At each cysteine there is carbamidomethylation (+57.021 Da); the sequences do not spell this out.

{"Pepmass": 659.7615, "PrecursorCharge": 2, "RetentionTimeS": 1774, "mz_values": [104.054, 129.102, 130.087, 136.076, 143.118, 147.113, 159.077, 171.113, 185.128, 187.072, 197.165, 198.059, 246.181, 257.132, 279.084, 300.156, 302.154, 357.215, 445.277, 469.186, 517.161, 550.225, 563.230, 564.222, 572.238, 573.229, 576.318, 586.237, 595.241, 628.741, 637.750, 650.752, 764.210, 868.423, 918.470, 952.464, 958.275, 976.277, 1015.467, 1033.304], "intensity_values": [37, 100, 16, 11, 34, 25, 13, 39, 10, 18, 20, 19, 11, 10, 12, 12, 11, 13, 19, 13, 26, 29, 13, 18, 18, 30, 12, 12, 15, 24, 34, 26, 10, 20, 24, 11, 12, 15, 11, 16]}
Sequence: KITPDMMGCVE plus a calcium ion in place of two protons (+37.947 Da), site not determined, tentative, 40%
Observed mass: 1317.508 Da
Fragment ions: 104.054 Imm-M; 650.752 parent-H2O++; 764.210 y(6); 958.275 y(8)-H2O; 976.277 y(8)

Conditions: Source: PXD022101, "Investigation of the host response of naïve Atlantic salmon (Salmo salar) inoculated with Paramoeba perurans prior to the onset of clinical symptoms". The sample under study is from Salmo salar. Sample conditions: material: blood serum. Digested with trypsin. Setup: Q Exactive, HCD.